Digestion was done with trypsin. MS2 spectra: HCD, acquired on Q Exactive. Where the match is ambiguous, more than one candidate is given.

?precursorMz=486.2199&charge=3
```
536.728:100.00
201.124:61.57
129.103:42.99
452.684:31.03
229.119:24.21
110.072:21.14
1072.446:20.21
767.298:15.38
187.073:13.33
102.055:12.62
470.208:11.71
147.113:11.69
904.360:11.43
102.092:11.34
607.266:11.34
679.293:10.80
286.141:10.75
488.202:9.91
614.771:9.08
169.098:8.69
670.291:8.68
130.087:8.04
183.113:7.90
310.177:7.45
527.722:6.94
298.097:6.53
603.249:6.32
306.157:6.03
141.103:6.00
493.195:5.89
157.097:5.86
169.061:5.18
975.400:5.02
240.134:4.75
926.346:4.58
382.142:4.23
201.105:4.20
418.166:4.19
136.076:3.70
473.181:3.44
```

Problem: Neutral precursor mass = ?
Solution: M = (m/z − 1.00728) × 3 = 1455.638 Da.

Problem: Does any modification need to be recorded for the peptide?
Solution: Yes - carbamidomethylation on C8 and carbamidomethylation on C10.

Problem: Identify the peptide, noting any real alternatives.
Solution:
* VEGVPAHC(cam)HC(cam)YK [very high, 99%]

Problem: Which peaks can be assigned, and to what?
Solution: 147.11 [y1], 310.18 [y2], 470.21 [y3], 607.27 [y4], 767.30 [y5], 904.36 [y6], 452.68 [y6^2], 975.40 [y7], 488.20 [y7^2], 1072.45 [y8], 536.73 [y8^2], 614.77 [y10^2], 679.29 [y11^2], 229.12 [b2], 286.14 [b3], 129.10 [y1-18], 130.09 [y1-17], 670.29 [y11-18^2], 201.12 [a2], 141.10 [int PA-28], 157.10 [int GV], 169.06 [int EG-18], 169.10 [int PA], 187.07 [int EG], 298.10 [int HC(cam)], 306.16 [int PAH], 603.25 [int PAHC(cam)H], 102.06 [imm(E)], 110.07 [imm(H)], 136.08 [imm(Y)]

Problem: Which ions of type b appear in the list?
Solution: b2 and b3.